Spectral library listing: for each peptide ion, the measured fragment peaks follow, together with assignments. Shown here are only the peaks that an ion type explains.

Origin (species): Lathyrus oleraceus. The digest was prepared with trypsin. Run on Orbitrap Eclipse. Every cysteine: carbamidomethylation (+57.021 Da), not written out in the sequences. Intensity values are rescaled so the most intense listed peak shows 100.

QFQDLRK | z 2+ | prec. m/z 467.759
84.044:36 [imm(Q-NH3)],
84.081:33 [imm(K-NH3)],
86.096:21 [imm(L/I)],
101.071:22 [a1],
120.081:66 [imm(F)],
129.102:37 [y1-H2O],
130.086:13 [y1-NH3],
147.113:16 [y1],
244.093:6 [internal QD],
248.140:21 [a2],
258.124:17 [b2-H2O],
259.108:16 [b2-NH3],
276.135:10 [b2],
303.214:15 [y2],
321.191:10 [y5-H2O++],
321.683:19 [y5-NH3++],
330.196:5 [y5++],
385.703:5 [b6-H2O++],
386.187:6 [b3-H2O],
387.167:15 [b3-NH3],
394.708:41 [b6++],
403.730:12 [y6++],
416.299:76 [y3],
458.755:100 [parent-H2O++],
459.247:77 [parent-NH3++],
501.211:29 [b4-H2O],
502.197:4 [b4-NH3],
531.323:46 [y4],
642.358:23 [y5-NH3],
659.385:56 [y5],
771.387:5 [b6-NH3],
806.449:13 [y6]
Est. probability: 0.99

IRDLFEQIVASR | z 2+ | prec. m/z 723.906
120.080:15 [imm(F)],
158.092:17 [y1-NH3],
175.118:60 [y1],
245.124:21 [y2-NH3],
253.166:50 [b2-NH3],
262.151:11 [y2],
270.191:23 [b2],
316.161:16 [y3-NH3],
333.188:18 [y3],
368.193:32 [b3-NH3],
385.220:28 [b3],
432.257:17 [y4],
451.743:9 [b7++],
545.342:11 [y5],
673.398:33 [y6],
715.403:100 [parent-NH3++],
774.416:26 [b6],
802.441:27 [y7],
902.472:20 [b7],
949.512:24 [y8],
987.556:9 [a8],
1015.553:16 [b8],
1062.591:19 [y9],
1177.622:26 [y10]
Est. probability: 0.99

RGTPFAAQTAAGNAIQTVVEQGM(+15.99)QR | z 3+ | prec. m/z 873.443
175.118:8 [y1],
443.235:6 [y4-CH4SO],
456.738:11 [b9-H2O++],
465.739:6 [b9++],
492.253:14 [b10-H2O++],
507.234:13 [y4],
565.290:6 [b12++],
622.310:7 [b13++],
630.334:8 [b6],
635.295:15 [y5],
648.830:6 [b14-H2O++],
657.831:100 [b14++],
700.338:9 [y6-CH4SO],
701.374:8 [b7],
764.334:26 [y6],
799.404:20 [y7-CH4SO],
819.921:9 [b17-H2O++],
829.432:16 [b8],
863.404:42 [y7],
898.477:6 [y8-CH4SO],
930.480:8 [b9],
962.471:15 [y8],
999.522:14 [y9-CH4SO],
1001.512:15 [b10],
1063.522:26 [y9],
1072.552:16 [b11],
1127.581:17 [y10-CH4SO],
1129.573:11 [b12],
1174.551:6 [y10-NH3],
1191.580:31 [y10],
1243.622:8 [b13],
1304.664:9 [y11],
1314.656:24 [b14],
1399.750:11 [a15],
1427.742:22 [b15]
Est. probability: 0.99

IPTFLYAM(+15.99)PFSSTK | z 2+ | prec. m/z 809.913
120.081:30 [imm(F)],
129.102:16 [y1-H2O],
136.076:18 [imm(Y)],
147.113:13 [y1],
171.113:20 [internal PT-CO],
181.097:18 [internal PT-H2O],
183.149:26 [a2],
199.107:25 [internal PT],
211.144:23 [b2],
221.128:17 [internal TF-CO],
233.165:11 [internal FL-CO],
248.160:8 [y2],
249.124:17 [internal TF],
249.160:30 [internal LY-CO],
261.158:7 [internal FL],
277.156:23 [internal LY],
294.182:10 [b3-H2O],
312.192:21 [b3],
328.166:34 [internal PTF-H2O],
335.193:11 [y3],
346.177:35 [internal PTF],
422.226:22 [y4],
424.225:8 [internal FLY],
431.266:32 [a4],
441.252:11 [b4-H2O],
459.261:53 [b4],
544.350:16 [a5],
572.345:9 [b5],
622.327:14 [internal PTFLY],
666.348:100 [y6],
721.374:18 [y13-CH4SO++],
735.404:8 [b6],
749.384:28 [y7-CH4SO],
753.374:46 [y13++],
777.917:19 [parent-CH4SO++],
813.383:31 [y7],
820.420:37 [y8-CH4SO],
884.414:57 [y8],
953.489:12 [b8],
983.485:72 [y9-CH4SO],
1029.466:7 [y9-H2O],
1047.484:88 [y9],
1096.569:42 [y10-CH4SO],
1160.571:49 [y10],
1243.639:31 [y11-CH4SO],
1307.634:35 [y11],
1344.688:24 [y12-CH4SO],
1408.682:25 [y12],
1441.737:9 [y13-CH4SO]
Est. probability: 0.99

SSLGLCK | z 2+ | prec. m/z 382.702
84.081:32 [imm(K-NH3)],
86.096:94 [imm(L/I)],
129.102:39 [y1-H2O],
130.086:25 [y1-NH3],
133.043:31 [imm(C(cam))],
143.118:8 [internal LG-CO],
147.077:47 [a2],
147.113:38 [y1],
157.061:7 [b2-H2O],
171.113:6 [internal LG],
175.071:22 [b2],
258.146:5 [internal SLG],
270.145:7 [b3-H2O],
274.122:7 [internal LC],
284.197:5 [internal LGL],
289.133:15 [y2-H2O],
290.118:12 [y2-NH3],
307.144:98 [y2],
331.145:15 [internal GLC],
420.229:16 [y3],
444.228:4 [internal LGLC],
477.250:100 [y4],
590.334:42 [y5],
677.366:9 [y6]
Est. probability: 0.95